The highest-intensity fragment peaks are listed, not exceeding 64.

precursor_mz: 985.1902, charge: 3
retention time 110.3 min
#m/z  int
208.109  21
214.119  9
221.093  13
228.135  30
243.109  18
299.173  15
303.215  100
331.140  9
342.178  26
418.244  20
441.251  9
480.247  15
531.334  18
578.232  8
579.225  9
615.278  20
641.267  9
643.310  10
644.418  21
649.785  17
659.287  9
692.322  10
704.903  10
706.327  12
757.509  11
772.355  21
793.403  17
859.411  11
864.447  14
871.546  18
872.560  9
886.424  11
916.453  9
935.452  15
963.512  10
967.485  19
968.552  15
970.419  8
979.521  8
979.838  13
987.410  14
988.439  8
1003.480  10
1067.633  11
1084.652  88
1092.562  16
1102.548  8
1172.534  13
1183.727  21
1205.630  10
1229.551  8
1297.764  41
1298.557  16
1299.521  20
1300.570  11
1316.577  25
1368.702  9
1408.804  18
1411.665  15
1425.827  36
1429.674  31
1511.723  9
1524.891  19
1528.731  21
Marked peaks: 303.215 is y2, 418.244 is y3, 531.334 is y4, 644.418 is y5, 757.509 is y6, 871.546 is y7, 1084.652 is y9, 1183.727 is y10, 1297.764 is y11, 1425.827 is y12, 1524.891 is y13, 480.247 is b4, 643.310 is b5, 772.355 is b6, 1172.534 is b10, 1229.551 is b11, 615.278 is b11^2, 1316.577 is b12, 1429.674 is b13, 1528.731 is b14, 935.452 is b17^2, 968.552 is y8-NH3, 1067.633 is y9-NH3, 1408.804 is y12-NH3, 704.903 is y12-NH3^2, 970.419 is b8-NH3, 1298.557 is b12-H2O, 649.785 is b12-H2O^2, 1411.665 is b13-H2O, 706.327 is b13-H2O^2, 1511.723 is b14-NH3, 979.521 is parent-NH3^3, 214.119 is int(NV), 228.135 is int(VQ), 243.109 is int(QN), 342.178 is int(VQN), 441.251 is int(VQNV)
Rank 1: KSLEYESQGQGSIVQNVVNNLIIDKR and a sodium ion in place of a proton (+21.982 Da), position not fixed by the fragments - 90%

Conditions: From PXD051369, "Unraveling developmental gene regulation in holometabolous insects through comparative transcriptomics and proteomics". The sample was taken from Bombyx mori. Recorded for this sample: material: whole animal; time: pupa, day 3 post-pupation; stage: pupa. The protease here was trypsin. The instrument was Orbitrap Exploris 480, and the fragmentation method was HCD.